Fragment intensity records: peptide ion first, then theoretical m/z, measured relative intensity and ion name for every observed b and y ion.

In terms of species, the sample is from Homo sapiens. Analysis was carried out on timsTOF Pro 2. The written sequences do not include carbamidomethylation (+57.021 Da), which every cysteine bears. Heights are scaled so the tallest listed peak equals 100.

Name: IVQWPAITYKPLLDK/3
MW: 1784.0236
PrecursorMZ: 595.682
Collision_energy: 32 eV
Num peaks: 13
357.231 90 y6^2
375.224 65 y3
488.308 69 y4
581.348 85 y10^2
585.361 57 y5
629.874 75 y11^2
713.456 71 y6
722.914 68 y12^2
786.943 100 y13^2
836.477 65 y14^2
977.567 43 y8
1161.688 45 y10
1258.741 31 y11

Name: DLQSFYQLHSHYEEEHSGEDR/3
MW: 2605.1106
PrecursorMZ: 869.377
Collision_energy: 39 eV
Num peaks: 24
229.118 77 b2
350.654 100 y6^2
357.177 74 b3
444.209 43 b4
476.210 100 y4
563.242 66 y5
591.277 38 b5
678.820 61 b11^2
700.301 74 y6
737.795 69 y12^2
754.341 53 b6
806.325 74 y13^2
824.873 57 b13^2
862.867 40 y14^2
882.399 52 b7
926.896 66 y15^2
953.916 99 b15^2
958.386 33 y8
1008.428 86 y16^2
1022.445 41 b16^2
1081.962 46 y17^2
1087.429 21 y9
1158.993 30 b19^2
1250.492 37 y10

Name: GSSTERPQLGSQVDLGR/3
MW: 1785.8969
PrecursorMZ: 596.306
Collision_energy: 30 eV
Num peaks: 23
345.224 68 y3
422.201 48 b8^2
460.251 69 y4
472.762 40 y9^2
478.743 91 b9^2
507.254 32 b10^2
559.320 82 y5
585.317 47 y11^2
618.284 22 b6
663.368 100 y12^2
664.334 59 b13^2
687.378 66 y6
727.889 74 y13^2
774.410 28 y7
778.389 49 b15^2
778.413 74 y14^2
821.929 43 y15^2
831.432 55 y8
843.396 47 b8
944.516 34 y9
956.480 36 b9
1013.501 60 b10
1100.533 43 b11

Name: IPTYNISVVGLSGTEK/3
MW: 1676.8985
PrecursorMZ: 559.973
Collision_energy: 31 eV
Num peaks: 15
346.185 43 y7^2
395.719 50 y8^2
434.225 19 y4
475.255 24 b4
521.257 64 y5
589.298 41 b5
602.333 20 y12^2
634.341 28 y6
691.362 100 y7
702.382 67 b6
789.414 25 b7
790.430 38 y8
888.483 25 b8
889.499 15 y9
976.531 20 y10

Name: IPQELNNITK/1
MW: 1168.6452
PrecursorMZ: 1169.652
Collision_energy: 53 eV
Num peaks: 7
468.245 100 b4
589.330 99 y5
702.414 79 y6
809.415 20 b7
831.457 45 y7
922.499 7 b8
1056.568 53 y9

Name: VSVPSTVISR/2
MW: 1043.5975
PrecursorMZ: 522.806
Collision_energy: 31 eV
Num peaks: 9
262.151 14 y2
375.235 6 y3
474.303 7 y4
571.309 9 b6
575.351 9 y5
662.383 16 y6
759.436 100 y7
858.504 12 y8
945.536 8 y9

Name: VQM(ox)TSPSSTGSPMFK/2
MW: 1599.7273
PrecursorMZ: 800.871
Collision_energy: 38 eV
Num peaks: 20
228.134 65 b2
294.181 96 y2
375.170 68 b3
476.217 38 b4
522.274 100 y4
563.249 85 b5
609.307 34 y5
660.302 92 b6
666.328 67 y6
747.334 61 b7
767.376 49 y7
834.366 55 b8
854.408 20 y8
935.414 40 b9
941.440 28 y9
1038.492 61 y10
1079.467 60 b11
1125.525 52 y11
1226.572 59 y12
1373.608 41 y13

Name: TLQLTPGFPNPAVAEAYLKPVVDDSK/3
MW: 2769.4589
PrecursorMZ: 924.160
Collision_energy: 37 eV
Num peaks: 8
343.198 99 b3
456.282 75 b4
557.329 60 b5
759.388 60 y7
887.483 59 y8
957.004 100 y18^2
1107.576 72 y21^2
1158.099 73 y22^2

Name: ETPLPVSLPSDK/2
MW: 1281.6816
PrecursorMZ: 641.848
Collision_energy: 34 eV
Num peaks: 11
231.098 59 b2
262.140 49 y2
441.234 46 b4
446.225 45 y4
538.287 21 b5
559.309 41 y5
646.341 48 y6
745.409 69 y7
842.462 100 y8
955.546 24 y9
1052.599 44 y10

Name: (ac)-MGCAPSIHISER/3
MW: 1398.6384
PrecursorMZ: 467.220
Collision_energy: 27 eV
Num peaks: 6
321.172 81 y5^2
391.194 100 y3
504.278 37 y4
505.275 20 y9^2
641.337 69 y5
754.421 26 y6

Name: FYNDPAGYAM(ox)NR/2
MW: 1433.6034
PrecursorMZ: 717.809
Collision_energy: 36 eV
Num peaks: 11
425.182 32 b3
436.197 31 y3
507.234 24 y4
540.209 35 b4
670.298 33 y5
727.319 49 y6
798.356 33 y7
895.409 100 y8
928.384 34 b8
1010.436 26 y9
1124.479 24 y10

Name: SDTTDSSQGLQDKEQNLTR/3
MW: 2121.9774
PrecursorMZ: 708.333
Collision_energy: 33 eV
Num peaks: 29
304.114 21 b3
389.251 12 y3
405.162 18 b4
502.262 40 y8^2
503.294 11 y4
520.189 27 b5
566.291 17 y9^2
607.221 21 b6
622.833 23 y10^2
631.352 47 y5
651.344 28 y11^2
694.253 14 b7
715.373 61 y12^2
758.889 18 y13^2
760.395 39 y6
802.405 75 y14^2
810.853 20 b15^2
822.311 16 b8
859.919 67 y15^2
879.333 4 b9
888.490 16 y7
910.443 100 y16^2
960.966 58 y17^2
992.417 12 b10
1003.517 8 y8
1018.480 11 y18^2
1120.475 15 b11
1131.575 16 y9
1301.681 8 y11

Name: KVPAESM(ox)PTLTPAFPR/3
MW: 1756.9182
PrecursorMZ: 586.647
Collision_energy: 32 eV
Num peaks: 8
294.169 100 y5^2
490.277 31 y4
586.305 58 b11^2
587.330 53 y5
688.378 52 y6
759.371 60 b7
902.509 35 y8
957.471 62 b9